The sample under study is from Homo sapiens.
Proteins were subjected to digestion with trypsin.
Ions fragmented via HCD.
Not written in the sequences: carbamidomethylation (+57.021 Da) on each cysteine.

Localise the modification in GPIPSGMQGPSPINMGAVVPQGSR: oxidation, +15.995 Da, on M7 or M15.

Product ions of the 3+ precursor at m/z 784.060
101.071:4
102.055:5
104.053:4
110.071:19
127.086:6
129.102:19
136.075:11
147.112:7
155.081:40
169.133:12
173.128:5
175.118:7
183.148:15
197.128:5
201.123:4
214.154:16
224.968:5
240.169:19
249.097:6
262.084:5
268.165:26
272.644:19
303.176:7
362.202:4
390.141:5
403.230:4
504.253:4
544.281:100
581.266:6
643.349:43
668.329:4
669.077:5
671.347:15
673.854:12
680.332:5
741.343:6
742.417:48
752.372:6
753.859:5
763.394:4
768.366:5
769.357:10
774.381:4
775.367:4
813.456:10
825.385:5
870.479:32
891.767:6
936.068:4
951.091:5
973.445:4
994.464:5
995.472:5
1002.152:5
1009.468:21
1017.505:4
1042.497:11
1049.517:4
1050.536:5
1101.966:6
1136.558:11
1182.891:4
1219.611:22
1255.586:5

The modification is on M15: GPIPSGMQGPSPINM[Oxidation]GAVVPQGSR. Modification at M15 explains y13++ at 671.347, b11 at 1009.468 and b13 at 1219.611; modification at M7 does not.

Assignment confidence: high, 99%
Peak annotations: 544.28: y5 | 742.42: y7 | 643.35: y6 | 155.08: b2 | 870.48: y9 | 268.17: b3 | 1219.61: b13 | 1009.47: b11 | 272.64: y5++ | 240.17: a3 | 671.35: y13++ | 169.13: int. VP-CO | 813.46: y8 | 175.12: y1 | 127.09: a2 | 825.39: b9 | 768.37: b8 | 390.14: int. NM[Oxidation]GA | 197.13: int. VP | 262.08: int. NM[Oxidation] | 1017.51: y10 | 763.39: y15++ | 104.05: imm. M | 101.07: imm. Q